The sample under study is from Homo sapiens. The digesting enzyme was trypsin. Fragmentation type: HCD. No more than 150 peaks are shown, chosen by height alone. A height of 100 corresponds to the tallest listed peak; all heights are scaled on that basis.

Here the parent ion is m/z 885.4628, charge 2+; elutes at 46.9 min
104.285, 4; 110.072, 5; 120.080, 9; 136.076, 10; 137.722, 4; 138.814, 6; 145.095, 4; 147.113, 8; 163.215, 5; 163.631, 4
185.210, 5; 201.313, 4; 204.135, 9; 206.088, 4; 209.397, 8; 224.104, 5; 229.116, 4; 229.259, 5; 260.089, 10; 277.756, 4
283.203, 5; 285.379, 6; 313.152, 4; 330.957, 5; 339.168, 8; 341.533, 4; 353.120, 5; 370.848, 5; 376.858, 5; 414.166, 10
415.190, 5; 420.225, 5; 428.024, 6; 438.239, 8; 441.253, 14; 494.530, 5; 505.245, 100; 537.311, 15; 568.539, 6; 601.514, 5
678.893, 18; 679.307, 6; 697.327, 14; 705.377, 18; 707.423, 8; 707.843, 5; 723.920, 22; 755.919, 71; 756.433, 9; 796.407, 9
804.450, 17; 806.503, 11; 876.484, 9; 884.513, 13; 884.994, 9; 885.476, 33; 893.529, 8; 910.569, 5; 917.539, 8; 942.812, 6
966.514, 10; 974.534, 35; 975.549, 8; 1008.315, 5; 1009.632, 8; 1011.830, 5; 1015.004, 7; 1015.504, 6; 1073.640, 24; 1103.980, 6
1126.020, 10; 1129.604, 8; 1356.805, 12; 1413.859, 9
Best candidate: SGDPGPSVVGLVSIPGM[+15.9949]GK - high
PTMs: oxidation on M17
Theoretical neutral mass: 1768.9029 Da
Precursor mass error: +4.6 ppm
Bond coverage: 7 of 18
Protein match: Adhesion G protein-coupled receptor E2 (ADGRE2, Q9UHX3)
Observed mass: 1768.911 Da
Order not fixed by the main ion series: S1-D3, P4-G5, P6-V8, G10-I14, P15-M17
Annotated peaks: y5 (505.245) | y16^2 (755.919) | y10 (974.534) | y16-CH4SO^2 (723.920) | y14^2 (678.893) | y11^2 (537.311) | b8 (697.327) | b5 (414.166) | b3 (260.089) | y2 (204.135) | internal PGPSV (438.239) | internal PGPS (339.168) | y1 (147.113) | b8-H2O (679.307)